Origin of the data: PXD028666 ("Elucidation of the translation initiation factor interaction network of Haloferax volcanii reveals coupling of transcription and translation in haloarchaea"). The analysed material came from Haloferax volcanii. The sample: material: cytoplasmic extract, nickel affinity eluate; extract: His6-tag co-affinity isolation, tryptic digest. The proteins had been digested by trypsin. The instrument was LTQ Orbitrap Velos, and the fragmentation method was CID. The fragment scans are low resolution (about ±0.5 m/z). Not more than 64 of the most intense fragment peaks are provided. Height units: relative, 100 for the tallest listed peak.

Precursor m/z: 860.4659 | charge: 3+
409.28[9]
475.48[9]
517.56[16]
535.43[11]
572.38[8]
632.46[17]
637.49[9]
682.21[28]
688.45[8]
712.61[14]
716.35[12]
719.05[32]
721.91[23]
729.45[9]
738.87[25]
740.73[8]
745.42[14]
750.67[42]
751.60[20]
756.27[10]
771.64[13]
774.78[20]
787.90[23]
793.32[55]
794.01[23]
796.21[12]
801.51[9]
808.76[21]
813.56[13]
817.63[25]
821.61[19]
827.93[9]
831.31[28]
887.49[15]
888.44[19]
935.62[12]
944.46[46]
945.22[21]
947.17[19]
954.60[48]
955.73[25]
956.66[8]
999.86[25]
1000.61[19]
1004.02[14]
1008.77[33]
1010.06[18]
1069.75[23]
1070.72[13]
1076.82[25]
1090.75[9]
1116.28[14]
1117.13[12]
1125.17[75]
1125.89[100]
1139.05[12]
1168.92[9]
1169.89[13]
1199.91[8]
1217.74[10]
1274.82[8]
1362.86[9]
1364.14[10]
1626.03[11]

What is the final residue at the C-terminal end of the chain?
R (arginine).

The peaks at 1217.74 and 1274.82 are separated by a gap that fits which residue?
Observed difference: 57.08. Matching residue: glycine (G). Residue mass: 57.02.

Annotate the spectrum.
mz,ion
535.43,y10++
632.46,y6
682.21,y13++
738.87,y14++
750.67,y21+++ or b21+++
756.27,b14++
793.32,y22+++
813.56,b15++
817.63,y8
887.49,y17++
944.46,y18++
954.60,y9
955.73,y9 iso1
1069.75,y10
1070.72,y10 iso1
1076.82,y20++
1116.28,b21-H2O++ or y21-H2O++
1125.17,b21++ or y21++
1168.92,y11
1199.91,b11-H2O
1217.74,b11
1274.82,b12
1362.86,y13
1626.03,b15

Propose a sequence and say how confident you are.
SDKPHQNLAIIGHVDHGKSTLVGR 99%

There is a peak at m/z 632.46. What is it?
m/z 632.46 is y6: the last 6 residues (STLVGR), charge 1+.

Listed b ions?
b11, b12, b14 and b15.